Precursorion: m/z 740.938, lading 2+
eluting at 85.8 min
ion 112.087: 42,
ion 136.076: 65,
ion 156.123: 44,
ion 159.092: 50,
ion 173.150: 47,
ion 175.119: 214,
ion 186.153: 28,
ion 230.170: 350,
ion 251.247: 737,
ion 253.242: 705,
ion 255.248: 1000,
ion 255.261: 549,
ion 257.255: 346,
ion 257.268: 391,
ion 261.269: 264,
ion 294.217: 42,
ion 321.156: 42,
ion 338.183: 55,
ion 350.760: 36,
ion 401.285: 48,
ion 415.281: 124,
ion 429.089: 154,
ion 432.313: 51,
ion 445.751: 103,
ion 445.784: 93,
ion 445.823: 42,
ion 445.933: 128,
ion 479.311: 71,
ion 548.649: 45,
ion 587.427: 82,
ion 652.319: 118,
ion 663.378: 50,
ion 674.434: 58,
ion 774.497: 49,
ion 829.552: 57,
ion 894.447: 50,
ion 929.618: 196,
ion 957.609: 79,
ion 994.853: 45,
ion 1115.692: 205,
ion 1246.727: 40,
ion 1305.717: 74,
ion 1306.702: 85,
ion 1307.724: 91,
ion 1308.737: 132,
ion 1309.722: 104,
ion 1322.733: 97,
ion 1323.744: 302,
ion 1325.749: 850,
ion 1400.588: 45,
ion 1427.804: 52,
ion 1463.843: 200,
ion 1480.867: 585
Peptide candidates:
1. (tmt)-K(tmt)LEQWYR	highly likely
Mods: a TMT 6/10/11-plex tag on the N-terminus and a TMT 6/10/11-plex tag on K1
Cleavages seen: 5 of 6
Taxon: Cyprinodon variegatus
Order taken from the database: L2-E3
Assigned peaks:
* 112.087 = imm. R-NH3
* 136.076 = imm. Y
* 159.092 = imm. W
* 175.119 = y1
* 230.170 = whole tag
* 321.156 = y2-NH3
* 338.183 = y2
* 479.311 = b4^2+
* 587.427 = b1
* 652.319 = y4
* 829.552 = b3
* 894.447 = y6
* 929.618 = a4
* 957.609 = b4
* 1480.867 = prec

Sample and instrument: Species sampled: Cyprinodon variegatus. Conditions of this sample: run type: fraction series; material: liver; sex: male; TMT mix: 5 ethinyl estradiol 100 ng/L pools and 5 solvent control (DMSO) pools; time: 7 days exposure. Protein cleavage by trypsin. Spectra from LTQ Orbitrap Elite.